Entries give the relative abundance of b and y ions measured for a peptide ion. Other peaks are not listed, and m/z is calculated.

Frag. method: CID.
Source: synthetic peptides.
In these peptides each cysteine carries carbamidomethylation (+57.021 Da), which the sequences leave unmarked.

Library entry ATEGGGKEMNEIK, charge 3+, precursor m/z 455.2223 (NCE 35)
(147.113;5) (y1)
(173.092;62) (b2)
(195.123;1) (y3(2+))
(252.145;2) (y4(2+))
(260.197;55) (y2)
(301.151;3) (b7(2+))
(302.135;8) (b3)
(359.156;7) (b4)
(365.672;28) (b8(2+))
(382.186;5) (y6(2+))
(389.239;4) (y3)
(416.178;12) (b5)
(446.234;46) (y7(2+))
(473.199;2) (b6)
(474.745;19) (y8(2+))
(488.214;3) (b10(2+))
(503.255;60) (y9(2+))
(503.282;60) (y4)
(531.766;207) (y10(2+))
(552.735;17) (b11(2+))
(596.287;999) (y11(2+))
(601.294;6) (b7)
(609.277;9) (b12(2+))
(634.323;13) (y5)
(646.811;90) (y12(2+))
(730.337;3) (b8)
(763.365;8) (y6)
(861.377;1) (b9)
(948.482;1) (y8)
(975.420;1) (b10)
(1005.503;1) (y9)
(1062.525;1) (y10)
(1104.463;1) (b11)

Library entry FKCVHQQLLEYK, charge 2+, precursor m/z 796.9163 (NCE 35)
(276.171;112) (b2)
(310.176;490) (y2)
(397.226;53) (y6(2+))
(400.697;31) (b6(2+))
(436.201;173) (b3)
(439.219;176) (y3)
(461.256;3) (y7(2+))
(464.727;11) (b7(2+))
(521.269;56) (b8(2+))
(529.785;83) (y8(2+))
(535.270;200) (b4)
(552.303;235) (y4)
(577.811;46) (b9(2+))
(579.319;22) (y9(2+))
(642.332;327) (b10(2+))
(659.335;999) (y10(2+))
(665.387;190) (y5)
(672.329;400) (b5)
(723.864;507) (b11(2+))
(793.445;1) (y6)
(800.387;36) (b6)
(921.504;420) (y7)
(928.446;131) (b7)
(1041.530;292) (b8)
(1058.563;949) (y8)
(1154.614;445) (b9)
(1157.631;357) (y9)
(1283.656;755) (b10)
(1317.662;418) (y10)
(1446.720;106) (b11)

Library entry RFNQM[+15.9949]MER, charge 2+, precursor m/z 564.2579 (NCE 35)
(175.119;349) (y1)
(291.622;6) (y4(2+))
(304.162;109) (y2)
(304.177;109) (b2)
(347.160;4) (b5(2+))
(355.652;11) (y5(2+))
(412.673;17) (y6(2+))
(412.681;17) (b6(2+))
(418.220;120) (b3)
(435.202;42) (y3)
(477.202;32) (b7(2+))
(486.207;109) (y7(2+))
(546.278;742) (b4)
(582.237;75) (y4)
(693.314;83) (b5)
(710.296;34) (y5)
(824.339;324) (y6)
(824.354;324) (b6)
(953.397;999) (b7)
(971.407;301) (y7)

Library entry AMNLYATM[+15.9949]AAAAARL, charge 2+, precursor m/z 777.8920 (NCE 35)
(288.203;73) (y2)
(317.128;19) (b3)
(322.198;1) (y7(2+))
(359.240;53) (y3)
(430.212;115) (b4)
(430.277;115) (y4)
(446.239;2) (y9(2+))
(501.314;132) (y5)
(563.290;5) (y11(2+))
(572.352;44) (y6)
(593.275;23) (b5)
(643.389;49) (y7)
(664.312;999) (b6)
(676.853;32) (y13(2+))
(712.345;240) (b14(2+))
(742.373;18) (y14(2+))
(765.360;7) (b7)
(790.424;22) (y8)
(891.472;69) (y9)
(912.395;24) (b8)
(962.509;82) (y10)
(983.432;23) (b9)
(1054.470;76) (b10)
(1125.507;129) (b11)
(1125.572;129) (y11)
(1196.544;60) (b12)
(1238.656;9) (y12)
(1267.581;80) (b13)
(1352.699;4) (y13)
(1423.682;1) (b14)

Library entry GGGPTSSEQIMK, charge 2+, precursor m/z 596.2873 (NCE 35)
(172.072;5) (b3)
(269.124;20) (b4)
(278.153;270) (y2)
(370.172;163) (b5)
(391.237;193) (y3)
(457.204;188) (b6)
(462.229;24) (y8(2+))
(510.755;999) (y9(2+))
(519.296;205) (y4)
(539.266;804) (y10(2+))
(544.236;71) (b7)
(567.777;78) (y11(2+))
(648.339;263) (y5)
(673.279;94) (b8)
(735.371;743) (y6)
(801.337;148) (b9)
(822.403;564) (y7)
(914.421;306) (b10)
(923.450;81) (y8)
(1020.503;34) (y9)
(1045.462;288) (b11)
(1077.525;10) (y10)

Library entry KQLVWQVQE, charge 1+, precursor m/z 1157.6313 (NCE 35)
(370.245;8) (b3)
(375.187;22) (y3)
(469.313;68) (b4)
(503.246;13) (y4)
(655.393;233) (b5)
(689.325;133) (y5)
(783.451;326) (b6)
(788.394;24) (y6)
(882.520;999) (b7)
(901.478;34) (y7)
(1010.578;587) (b8)
(1029.536;61) (y8)

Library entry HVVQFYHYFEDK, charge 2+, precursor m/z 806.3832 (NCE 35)
(237.135;111) (b2)
(262.140;84) (y2)
(336.203;111) (b3)
(391.182;15) (y3)
(456.230;70) (b7(2+))
(464.262;90) (b4)
(501.222;8) (y7(2+))
(537.761;30) (b8(2+))
(538.251;155) (y4)
(574.756;35) (y8(2+))
(611.296;165) (b9(2+))
(611.330;165) (b5)
(638.785;29) (y9(2+))
(675.817;152) (b10(2+))
(688.320;167) (y10(2+))
(701.314;260) (y5)
(733.330;667) (b11(2+))
(737.854;317) (y11(2+))
(774.393;856) (b6)
(838.373;252) (y6)
(911.452;227) (b7)
(1001.436;308) (y7)
(1074.516;162) (b8)
(1148.505;248) (y8)
(1221.584;86) (b9)
(1276.563;297) (y9)
(1350.627;162) (b10)
(1375.632;999) (y10)
(1465.654;72) (b11)
(1474.700;60) (y11)

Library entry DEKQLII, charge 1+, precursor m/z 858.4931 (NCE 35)
(245.077;2) (b2)
(245.186;2) (y2)
(358.270;3) (y3)
(373.172;26) (b3)
(486.329;57) (y4)
(501.230;116) (b4)
(614.314;330) (b5)
(614.424;330) (y5)
(727.398;999) (b6)
(743.466;119) (y6)

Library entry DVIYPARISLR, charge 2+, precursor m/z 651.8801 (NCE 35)
(215.103;42) (b2)
(288.203;6) (y2)
(322.714;2) (y5(2+))
(328.187;43) (b3)
(358.232;3) (y6(2+))
(375.235;12) (y3)
(406.759;48) (y7(2+))
(408.224;1) (b7(2+))
(464.766;1) (b8(2+))
(488.290;102) (y8(2+))
(488.319;102) (y4)
(491.250;5) (b4)
(508.282;2) (b9(2+))
(544.832;60) (y9(2+))
(594.367;999) (y10(2+))
(659.340;1) (b6)
(715.457;4) (y6)
(812.510;54) (y7)
(815.441;13) (b7)
(928.525;6) (b8)
(975.573;19) (y8)
(1015.557;12) (b9)
(1088.657;4) (y9)
(1128.641;57) (b10)

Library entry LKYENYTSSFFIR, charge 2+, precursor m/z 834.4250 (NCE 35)
(242.186;45) (b2)
(288.203;27) (y2)
(378.706;3) (y6(2+))
(405.250;126) (b3)
(406.203;20) (b6(2+))
(429.229;2) (y7(2+))
(435.271;104) (y3)
(500.243;7) (b8(2+))
(510.761;1) (y8(2+))
(534.292;99) (b4)
(582.340;114) (y4)
(617.293;2) (b10(2+))
(632.304;19) (y10(2+))
(648.335;74) (b5)
(669.372;182) (y5)
(690.827;1) (b11(2+))
(713.836;17) (y11(2+))
(747.369;6) (b12(2+))
(756.404;379) (y6)
(777.883;364) (y12(2+))
(811.398;155) (b6)
(857.452;799) (y7)
(912.446;70) (b7)
(999.478;54) (b8)
(1020.515;458) (y8)
(1086.510;35) (b9)
(1134.558;613) (y9)
(1233.579;53) (b10)
(1263.600;432) (y10)
(1380.647;42) (b11)
(1426.664;999) (y11)
(1493.731;87) (b12)
(1554.759;1) (y12)

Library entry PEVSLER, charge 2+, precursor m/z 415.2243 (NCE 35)
(175.119;50) (y1)
(227.103;426) (b2)
(252.642;1) (y4(2+))
(302.177;1) (y5(2+))
(304.162;31) (y2)
(326.171;140) (b3)
(417.246;1) (y3)
(504.278;411) (y4)
(526.287;7) (b5)
(603.346;999) (y5)
(655.330;19) (b6)
(732.389;208) (y6)

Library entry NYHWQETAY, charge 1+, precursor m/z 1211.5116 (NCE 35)
(354.166;1) (y3)
(415.172;129) (b3)
(483.209;16) (y4)
(601.252;294) (b4)
(611.267;19) (y5)
(729.310;296) (b5)
(797.346;102) (y6)
(858.353;546) (b6)
(934.405;510) (y7)
(959.401;378) (b7)
(1030.438;999) (b8)
(1097.469;50) (y8)

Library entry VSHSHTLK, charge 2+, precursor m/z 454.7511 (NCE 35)
(147.113;118) (y1)
(187.108;31) (b2)
(260.197;74) (y2)
(293.171;31) (y5(2+))
(324.167;158) (b3)
(361.701;999) (y6(2+))
(381.698;166) (b7(2+))
(405.217;482) (y7(2+))
(411.199;284) (b4)
(548.258;73) (b5)
(585.336;284) (y5)
(649.305;63) (b6)
(722.394;44) (y6)
(762.389;131) (b7)
(809.426;60) (y7)